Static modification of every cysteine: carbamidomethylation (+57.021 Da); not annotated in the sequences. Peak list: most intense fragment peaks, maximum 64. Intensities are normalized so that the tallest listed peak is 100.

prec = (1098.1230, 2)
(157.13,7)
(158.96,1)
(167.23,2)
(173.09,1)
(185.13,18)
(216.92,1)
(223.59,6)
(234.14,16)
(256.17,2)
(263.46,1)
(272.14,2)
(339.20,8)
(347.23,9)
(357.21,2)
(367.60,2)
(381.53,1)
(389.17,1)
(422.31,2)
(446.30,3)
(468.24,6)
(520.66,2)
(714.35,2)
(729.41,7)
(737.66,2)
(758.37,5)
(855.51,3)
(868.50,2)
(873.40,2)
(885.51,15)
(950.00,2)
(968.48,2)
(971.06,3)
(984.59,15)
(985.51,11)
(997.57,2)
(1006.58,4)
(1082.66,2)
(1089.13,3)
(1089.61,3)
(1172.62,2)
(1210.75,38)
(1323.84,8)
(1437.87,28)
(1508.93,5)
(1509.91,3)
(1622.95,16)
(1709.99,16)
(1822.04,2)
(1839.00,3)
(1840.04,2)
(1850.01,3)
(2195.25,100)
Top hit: ALATESNANIIIVRGPEVLSK
Reliability: 0.99
Also possible: none
Modifications: none
Elemental formula: C96H167N27O31
Calculated mass: 2194.2321 Da
Precursor mass error: -0.3 ppm
Cleavages seen: 15 of 20
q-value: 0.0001
Species: Nitrososphaera viennensis
Measured neutral mass: 2194.231 Da
What each peak is: {"157.13": "a2", "173.09": "int(AT)", "185.13": "b2", "234.14": "y2", "256.17": "b3", "339.20": "b4-18", "347.23": "y3", "357.21": "b4", "389.17": "int(ATES)", "446.30": "y4", "468.24": "b5-18", "729.41": "y7", "758.37": "b8", "855.51": "y16^2", "868.50": "y8-17", "885.51": "y8", "968.48": "b10-17", "984.59": "y9", "985.51": "b10", "1089.13": "precursor-18^2", "1089.61": "precursor-17^2", "1210.75": "y11", "1323.84": "y12", "1437.87": "y13", "1508.93": "y14", "1622.95": "y15", "1709.99": "y16", "1839.00": "y17", "2195.25": "precursor"}

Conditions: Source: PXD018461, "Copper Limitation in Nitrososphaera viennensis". The origin of the sample is Nitrososphaera viennensis EN76. The sample: strain: EN76; material: cells; treatment: copper limitation (TETA chelator); time: 13 days; extract: TRIzol protein extract. Protease: trypsin. Tandem mass spectra were obtained on Q Exactive Plus. Multiply charged fragments may be listed at their singly charged m/z, since the data were charge-deconvoluted.